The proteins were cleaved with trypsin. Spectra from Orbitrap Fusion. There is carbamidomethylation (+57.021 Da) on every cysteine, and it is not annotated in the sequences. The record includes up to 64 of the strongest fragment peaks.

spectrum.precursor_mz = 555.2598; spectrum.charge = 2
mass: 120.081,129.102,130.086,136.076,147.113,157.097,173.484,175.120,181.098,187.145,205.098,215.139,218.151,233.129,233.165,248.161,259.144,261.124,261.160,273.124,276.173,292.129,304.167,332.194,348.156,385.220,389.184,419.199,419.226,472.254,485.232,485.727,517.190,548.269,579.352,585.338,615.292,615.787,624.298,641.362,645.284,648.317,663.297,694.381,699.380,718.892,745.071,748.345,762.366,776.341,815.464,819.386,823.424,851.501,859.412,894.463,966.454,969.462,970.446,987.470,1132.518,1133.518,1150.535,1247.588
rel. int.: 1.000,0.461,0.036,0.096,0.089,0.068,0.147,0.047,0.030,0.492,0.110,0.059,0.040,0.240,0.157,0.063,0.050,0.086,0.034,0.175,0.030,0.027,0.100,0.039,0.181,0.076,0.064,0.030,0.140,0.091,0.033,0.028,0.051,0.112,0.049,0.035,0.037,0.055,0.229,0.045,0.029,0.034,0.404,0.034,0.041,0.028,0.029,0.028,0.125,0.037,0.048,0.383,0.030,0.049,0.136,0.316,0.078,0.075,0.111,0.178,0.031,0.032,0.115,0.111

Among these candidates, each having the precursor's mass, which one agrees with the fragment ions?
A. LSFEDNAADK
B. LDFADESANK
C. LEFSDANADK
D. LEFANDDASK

It is B, LDFADESANK. Matched b and y ions stand at 1 for A, 5 for B, 2 for C and 1 for D.

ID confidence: very high, 99%
Labelled peaks: 147.113: y1 | 332.194: y3 | 419.226: y4 | 548.269: y5 | 663.297: y6 | 129.102: y1-18 | 130.086: y1-17 | 645.284: y6-18 | 120.081: imm. F